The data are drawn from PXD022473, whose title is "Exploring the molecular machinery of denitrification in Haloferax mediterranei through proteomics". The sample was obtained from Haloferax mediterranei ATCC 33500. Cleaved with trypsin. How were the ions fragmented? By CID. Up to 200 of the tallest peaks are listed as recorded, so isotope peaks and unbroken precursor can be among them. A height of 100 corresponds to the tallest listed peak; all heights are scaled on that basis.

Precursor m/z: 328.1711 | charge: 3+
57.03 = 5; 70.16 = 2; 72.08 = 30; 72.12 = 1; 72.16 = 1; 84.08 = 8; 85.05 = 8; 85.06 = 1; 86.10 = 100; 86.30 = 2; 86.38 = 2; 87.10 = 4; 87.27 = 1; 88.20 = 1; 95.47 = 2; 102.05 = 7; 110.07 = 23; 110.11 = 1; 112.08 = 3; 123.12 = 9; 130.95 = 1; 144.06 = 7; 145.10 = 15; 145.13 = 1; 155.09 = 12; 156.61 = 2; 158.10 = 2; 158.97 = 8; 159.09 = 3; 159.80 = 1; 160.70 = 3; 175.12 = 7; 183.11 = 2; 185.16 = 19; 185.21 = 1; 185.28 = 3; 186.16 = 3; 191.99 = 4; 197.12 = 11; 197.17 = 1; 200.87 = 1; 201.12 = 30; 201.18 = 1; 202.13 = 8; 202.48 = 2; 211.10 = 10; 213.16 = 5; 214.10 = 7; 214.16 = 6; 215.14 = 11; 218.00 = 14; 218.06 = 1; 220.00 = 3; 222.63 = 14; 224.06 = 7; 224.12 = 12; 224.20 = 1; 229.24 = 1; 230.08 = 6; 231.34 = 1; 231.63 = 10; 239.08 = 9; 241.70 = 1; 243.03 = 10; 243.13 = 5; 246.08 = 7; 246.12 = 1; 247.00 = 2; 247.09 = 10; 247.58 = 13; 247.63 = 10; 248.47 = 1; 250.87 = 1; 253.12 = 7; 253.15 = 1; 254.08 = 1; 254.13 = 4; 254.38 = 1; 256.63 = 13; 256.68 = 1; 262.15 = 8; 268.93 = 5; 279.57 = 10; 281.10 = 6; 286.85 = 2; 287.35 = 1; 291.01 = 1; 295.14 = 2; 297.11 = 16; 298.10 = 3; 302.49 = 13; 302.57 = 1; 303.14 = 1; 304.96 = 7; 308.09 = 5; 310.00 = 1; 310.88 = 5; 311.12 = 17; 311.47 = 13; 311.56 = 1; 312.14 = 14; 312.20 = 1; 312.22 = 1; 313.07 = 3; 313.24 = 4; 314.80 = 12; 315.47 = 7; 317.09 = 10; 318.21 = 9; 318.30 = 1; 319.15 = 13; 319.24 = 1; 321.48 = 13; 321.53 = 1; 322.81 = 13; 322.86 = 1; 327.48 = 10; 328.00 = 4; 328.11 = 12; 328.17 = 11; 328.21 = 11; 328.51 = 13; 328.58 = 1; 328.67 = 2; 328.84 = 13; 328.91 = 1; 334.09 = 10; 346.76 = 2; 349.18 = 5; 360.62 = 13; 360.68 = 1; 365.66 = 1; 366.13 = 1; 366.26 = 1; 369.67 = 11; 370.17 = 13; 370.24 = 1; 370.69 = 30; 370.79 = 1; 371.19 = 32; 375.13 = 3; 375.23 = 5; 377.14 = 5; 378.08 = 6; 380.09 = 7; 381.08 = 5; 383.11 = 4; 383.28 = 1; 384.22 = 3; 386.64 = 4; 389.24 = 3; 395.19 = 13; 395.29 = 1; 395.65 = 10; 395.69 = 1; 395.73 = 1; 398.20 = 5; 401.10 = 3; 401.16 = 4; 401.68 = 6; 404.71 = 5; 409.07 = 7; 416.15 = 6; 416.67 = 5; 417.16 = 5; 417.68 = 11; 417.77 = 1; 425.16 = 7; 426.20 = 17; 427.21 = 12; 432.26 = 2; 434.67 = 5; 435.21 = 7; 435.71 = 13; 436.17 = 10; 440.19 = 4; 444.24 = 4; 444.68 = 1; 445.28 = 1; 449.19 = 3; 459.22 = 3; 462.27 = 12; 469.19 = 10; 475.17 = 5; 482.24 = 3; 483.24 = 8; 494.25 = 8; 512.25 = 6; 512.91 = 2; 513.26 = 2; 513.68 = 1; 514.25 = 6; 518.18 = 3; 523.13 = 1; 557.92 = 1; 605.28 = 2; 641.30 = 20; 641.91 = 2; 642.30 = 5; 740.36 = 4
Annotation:
* 175.12 = y1 +R
* 512.25 = y4 +EAH
* 256.63 = y4++
* 641.30 = y5 +E
* 740.36 = y6 +V
* 370.69 = y6++
* 435.21 = y7++ +E
* 494.25 = y4-H2O
* 312.14 = y5-H2O++
* 426.20 = y7-H2O++
* 395.69 = b7-H2O++
* 215.14 = a2
* 72.08 = V immonium
* 86.10 = L/I immonium
* 102.05 = E immonium
* 110.07 = H immonium
* 87.10 = L/I immonium isotope
* 513.26 = y4 isotope
* 642.30 = y5 isotope
Best hit: LEVEEAHR
Probability correct: 0.95
Elemental formula: C41H67N13O15
Theoretical neutral mass: 981.4880 Da
Precursor error: +3.6 ppm
Share of listed intensity explained: 24%
Cleavages seen: 5 of 7
Species: Haloferax mediterranei
Measured neutral mass: 981.491 Da
Residues whose order the peaks leave open: E5-H7